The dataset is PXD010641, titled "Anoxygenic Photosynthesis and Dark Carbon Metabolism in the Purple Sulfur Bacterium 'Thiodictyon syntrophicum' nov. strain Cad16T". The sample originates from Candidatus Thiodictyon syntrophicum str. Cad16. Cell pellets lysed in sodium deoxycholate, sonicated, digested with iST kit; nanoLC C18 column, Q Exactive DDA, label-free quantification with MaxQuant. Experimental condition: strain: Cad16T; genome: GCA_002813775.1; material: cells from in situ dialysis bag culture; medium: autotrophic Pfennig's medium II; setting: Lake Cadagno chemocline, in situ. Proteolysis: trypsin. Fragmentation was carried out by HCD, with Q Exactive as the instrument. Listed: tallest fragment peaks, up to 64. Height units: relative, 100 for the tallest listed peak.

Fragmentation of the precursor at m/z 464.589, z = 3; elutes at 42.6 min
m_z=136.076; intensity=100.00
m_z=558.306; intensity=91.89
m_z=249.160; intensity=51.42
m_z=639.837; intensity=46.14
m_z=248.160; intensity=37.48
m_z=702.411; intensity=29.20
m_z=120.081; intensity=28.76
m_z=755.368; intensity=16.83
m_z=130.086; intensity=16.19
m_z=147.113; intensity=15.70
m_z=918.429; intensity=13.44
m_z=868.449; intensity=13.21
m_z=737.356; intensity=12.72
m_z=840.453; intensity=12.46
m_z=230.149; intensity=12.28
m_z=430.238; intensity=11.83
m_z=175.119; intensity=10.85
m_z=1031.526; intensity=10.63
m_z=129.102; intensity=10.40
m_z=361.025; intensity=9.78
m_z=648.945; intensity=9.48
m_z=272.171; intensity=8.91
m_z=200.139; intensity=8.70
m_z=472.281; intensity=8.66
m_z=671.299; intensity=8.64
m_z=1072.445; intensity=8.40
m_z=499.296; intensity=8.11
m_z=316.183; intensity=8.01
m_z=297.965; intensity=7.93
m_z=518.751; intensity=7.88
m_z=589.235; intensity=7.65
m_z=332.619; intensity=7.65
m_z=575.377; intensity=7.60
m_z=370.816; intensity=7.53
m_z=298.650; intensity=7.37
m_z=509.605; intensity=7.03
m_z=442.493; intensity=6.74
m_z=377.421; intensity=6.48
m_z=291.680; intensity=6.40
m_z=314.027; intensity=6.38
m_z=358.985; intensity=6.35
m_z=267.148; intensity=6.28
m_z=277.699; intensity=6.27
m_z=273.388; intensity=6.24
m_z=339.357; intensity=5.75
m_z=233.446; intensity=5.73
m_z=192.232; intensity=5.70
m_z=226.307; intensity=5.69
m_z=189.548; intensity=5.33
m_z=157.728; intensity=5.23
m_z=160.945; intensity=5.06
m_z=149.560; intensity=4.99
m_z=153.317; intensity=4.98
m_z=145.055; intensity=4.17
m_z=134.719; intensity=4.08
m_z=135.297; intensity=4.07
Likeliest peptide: LYGDRPDLTLTK (98%)
Elemental formula: C62H102N16O20; Theoretical neutral mass: 1390.7456 Da; Share of listed intensity explained: 50%; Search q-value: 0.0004; Organism: Candidatus Thiodictyon; Measured neutral mass: 1390.745 Da
Marked peaks: 129.102: y1-H2O; 130.086: y1-NH3; 136.076: immonium Y; 147.113: y1; 230.149: y2-H2O; 248.160: y2; 249.160: a2; 472.281: y8++; 558.306: y10++; 575.377: y5; 639.837: y11++